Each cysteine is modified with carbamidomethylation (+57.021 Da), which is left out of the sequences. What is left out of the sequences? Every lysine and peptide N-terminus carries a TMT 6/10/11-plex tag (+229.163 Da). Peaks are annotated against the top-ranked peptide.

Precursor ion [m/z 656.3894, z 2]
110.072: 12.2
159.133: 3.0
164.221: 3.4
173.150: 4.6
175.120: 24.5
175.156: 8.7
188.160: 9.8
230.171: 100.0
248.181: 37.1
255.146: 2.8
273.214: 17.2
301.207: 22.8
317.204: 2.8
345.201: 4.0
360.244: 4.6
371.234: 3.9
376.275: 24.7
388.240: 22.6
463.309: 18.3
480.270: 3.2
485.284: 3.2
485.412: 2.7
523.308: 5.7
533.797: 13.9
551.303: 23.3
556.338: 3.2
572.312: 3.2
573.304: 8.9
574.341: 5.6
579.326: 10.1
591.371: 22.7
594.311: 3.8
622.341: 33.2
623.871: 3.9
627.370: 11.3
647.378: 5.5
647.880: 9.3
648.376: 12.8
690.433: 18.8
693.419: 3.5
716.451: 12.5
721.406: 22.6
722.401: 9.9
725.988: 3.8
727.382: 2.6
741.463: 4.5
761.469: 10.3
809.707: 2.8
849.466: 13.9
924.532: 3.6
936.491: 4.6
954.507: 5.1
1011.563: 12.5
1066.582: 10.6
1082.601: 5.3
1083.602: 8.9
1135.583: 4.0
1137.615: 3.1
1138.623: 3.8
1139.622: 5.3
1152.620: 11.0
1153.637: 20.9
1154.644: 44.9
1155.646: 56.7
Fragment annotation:
- intact tag, 230.171
- a1, 273.214
- b1, 301.207
- a2, 360.244
- y1, 376.275
- b2, 388.240
- y2, 463.309
- a3, 523.308
- b3, 551.303
- y3-NH3, 574.341
- y3, 591.371
- b4, 622.341
- prec-H2O++, 647.378
- prec-NH3++, 647.880
- prec-NH3++ isotope, 648.376
- y4, 690.433
- b5, 721.406
- y5, 761.469
- b6, 849.466
- y6, 924.532
- b7, 936.491
- y7, 1011.563
Sequence: ASYAVQSK (high)
Modifications: only the fixed ones; Chemical formula: C53[13C]8H100N12[15N]2O17; Error: +3.2 ppm; Intensity explained: 51%; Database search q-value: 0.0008; From protein: Moesin (MSN, P26038); Protein positions: 126-133; Organism: Homo sapiens; Measured neutral mass: 1310.764 Da; Peptide ends: one end was not made by the enzyme

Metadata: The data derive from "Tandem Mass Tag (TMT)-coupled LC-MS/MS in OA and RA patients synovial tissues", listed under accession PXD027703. Derived from Homo sapiens. Recorded for this sample: run type: fraction series; material: synovial tissue; mixed groups: rheumatoid arthritis pools and osteoarthritis pools; extract: high pH reversed-phase peptide fraction. Proteolytic enzyme: trypsin. Fragment spectra were generated by HCD and measured on Q Exactive.